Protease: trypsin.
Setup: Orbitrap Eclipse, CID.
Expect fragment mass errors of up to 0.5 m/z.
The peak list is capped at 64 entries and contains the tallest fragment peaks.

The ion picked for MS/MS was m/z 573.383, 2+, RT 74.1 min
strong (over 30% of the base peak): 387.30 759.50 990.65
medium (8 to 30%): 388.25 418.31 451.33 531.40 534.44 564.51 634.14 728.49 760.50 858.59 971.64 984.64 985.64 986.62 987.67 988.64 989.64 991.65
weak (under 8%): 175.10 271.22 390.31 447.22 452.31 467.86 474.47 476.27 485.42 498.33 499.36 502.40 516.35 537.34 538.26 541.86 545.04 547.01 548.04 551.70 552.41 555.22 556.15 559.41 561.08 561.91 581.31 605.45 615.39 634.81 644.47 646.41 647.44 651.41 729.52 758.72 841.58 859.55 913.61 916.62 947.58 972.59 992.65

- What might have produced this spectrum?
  {"[+304.2071]-LIIDVIR": 0.99}

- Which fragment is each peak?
  759.50 = b4, 387.30 = y3, 858.59 = b5, 971.64 = b6, 760.50 = b4 isotope, 418.31 = b1, 728.49 = y6, 564.51 = parent-18^2+, 531.40 = b2, 388.25 = y3 isotope, 644.47 = b3, 175.10 = y1, 972.59 = b6 isotope, 615.39 = y5, 729.52 = y6 isotope, 859.55 = b5 isotope, 271.22 = y2-17, 502.40 = y4, 390.31 = a1

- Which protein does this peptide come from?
  Ras GTPase-activating-like protein IQGAP2 (IQGAP2, Q13576), residues 1306 to 1312.

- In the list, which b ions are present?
  b1, b2, b3, b4, b5 and b6.

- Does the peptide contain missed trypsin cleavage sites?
  No site was missed.